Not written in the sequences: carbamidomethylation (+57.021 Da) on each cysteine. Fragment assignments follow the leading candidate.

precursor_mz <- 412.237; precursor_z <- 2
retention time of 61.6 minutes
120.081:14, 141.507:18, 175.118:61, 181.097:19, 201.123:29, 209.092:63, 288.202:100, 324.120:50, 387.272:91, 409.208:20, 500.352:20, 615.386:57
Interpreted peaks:
175.12,y1
181.10,a2
209.09,b2
288.20,y2
324.12,b3
387.27,y3
500.35,y4
615.39,y5
Proposed peptides:
1. (pyro)-QPDLVLR | very high
Formula: C37H62N10O11
Monoisotopic mass: 822.4600 Da
Share of listed intensity explained: 85%
Cleavages seen: 5 of 6
Residues the ladder does not order: Q1-P2

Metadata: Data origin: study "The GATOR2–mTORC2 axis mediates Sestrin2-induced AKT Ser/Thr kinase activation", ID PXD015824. Sample source (organism): Homo sapiens. HepG2 lysates (CHAPS buffer) Flag-bead pull-down, on-bead reduction, alkylation, trypsin digestion, C18 desalting; nano-LC on 50 cm PepMap C18, 180 min gradient; Orbitrap Fusion, data-dependent CID MS/MS, top speed. Sample conditions: strain: HepG2; material: cell lysate; extract: anti-Flag pull-down; time: 24 h after adenovirus. Proteolysis was carried out with trypsin. These are HCD spectra acquired on Orbitrap Fusion.